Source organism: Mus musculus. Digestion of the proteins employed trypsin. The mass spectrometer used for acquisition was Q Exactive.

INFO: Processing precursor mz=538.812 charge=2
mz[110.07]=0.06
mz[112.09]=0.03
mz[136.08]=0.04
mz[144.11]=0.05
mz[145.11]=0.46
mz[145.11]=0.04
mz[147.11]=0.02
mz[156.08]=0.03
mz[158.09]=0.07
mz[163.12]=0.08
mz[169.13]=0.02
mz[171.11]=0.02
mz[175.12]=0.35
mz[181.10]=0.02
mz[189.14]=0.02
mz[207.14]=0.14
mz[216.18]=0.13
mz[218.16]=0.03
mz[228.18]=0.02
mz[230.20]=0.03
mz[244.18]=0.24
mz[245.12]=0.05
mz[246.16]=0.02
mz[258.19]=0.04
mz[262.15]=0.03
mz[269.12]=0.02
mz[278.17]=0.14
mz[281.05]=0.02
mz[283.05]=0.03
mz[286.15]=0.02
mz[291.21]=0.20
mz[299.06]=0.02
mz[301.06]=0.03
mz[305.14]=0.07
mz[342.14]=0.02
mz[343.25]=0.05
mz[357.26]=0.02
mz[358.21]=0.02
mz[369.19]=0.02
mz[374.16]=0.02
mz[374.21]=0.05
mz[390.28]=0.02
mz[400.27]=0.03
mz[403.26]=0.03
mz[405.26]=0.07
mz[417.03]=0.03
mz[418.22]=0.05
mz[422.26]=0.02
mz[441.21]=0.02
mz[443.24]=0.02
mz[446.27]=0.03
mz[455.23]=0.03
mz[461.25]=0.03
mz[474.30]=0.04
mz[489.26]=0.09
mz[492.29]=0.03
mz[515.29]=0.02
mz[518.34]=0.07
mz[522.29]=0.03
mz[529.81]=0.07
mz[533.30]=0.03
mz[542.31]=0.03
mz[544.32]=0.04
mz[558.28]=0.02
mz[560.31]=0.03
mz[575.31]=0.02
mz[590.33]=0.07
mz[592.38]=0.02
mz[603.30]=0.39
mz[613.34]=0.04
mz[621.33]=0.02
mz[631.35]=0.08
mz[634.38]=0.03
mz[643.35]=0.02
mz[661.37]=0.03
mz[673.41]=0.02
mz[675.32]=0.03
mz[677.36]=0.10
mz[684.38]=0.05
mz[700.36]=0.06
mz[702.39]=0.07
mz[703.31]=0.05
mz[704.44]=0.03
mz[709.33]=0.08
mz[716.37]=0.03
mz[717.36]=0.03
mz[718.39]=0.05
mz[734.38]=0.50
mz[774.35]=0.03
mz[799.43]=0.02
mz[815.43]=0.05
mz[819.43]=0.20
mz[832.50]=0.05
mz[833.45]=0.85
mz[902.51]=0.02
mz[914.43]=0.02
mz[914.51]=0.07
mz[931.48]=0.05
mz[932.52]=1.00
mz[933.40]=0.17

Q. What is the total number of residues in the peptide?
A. Residues: 10.

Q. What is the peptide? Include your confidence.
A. (itraq4)-VVGSGSALSR
Probability correct: 0.99

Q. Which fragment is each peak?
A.
y1: 175.12
y2: 262.15
y4: 446.27
y5: 533.30
y6: 590.33
y7: 677.36
y8: 734.38
y9: 833.45
b1: 244.18
b2: 343.25
b3: 400.27
b5: 544.32
b6: 631.35
b7: 702.39
b9: 902.51
y1-NH3: 158.09
y2-NH3: 245.12
y3-NH3: 358.21
y5-H2O: 515.29
y8-H2O: 716.37
y8-NH3: 717.36
b6-H2O: 613.34
b7-H2O: 684.38
a1: 216.18
precursor-H2O++: 529.81
imm(R-NH3): 112.09
intact tag: 145.11

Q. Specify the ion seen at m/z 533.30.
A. The identity of the m/z 533.30 peak is y5: the last 5 residues (SALSR), charge 1+.

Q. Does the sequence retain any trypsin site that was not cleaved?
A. Count: 0.

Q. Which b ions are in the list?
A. b1, b2, b3, b5, b6, b7 and b9.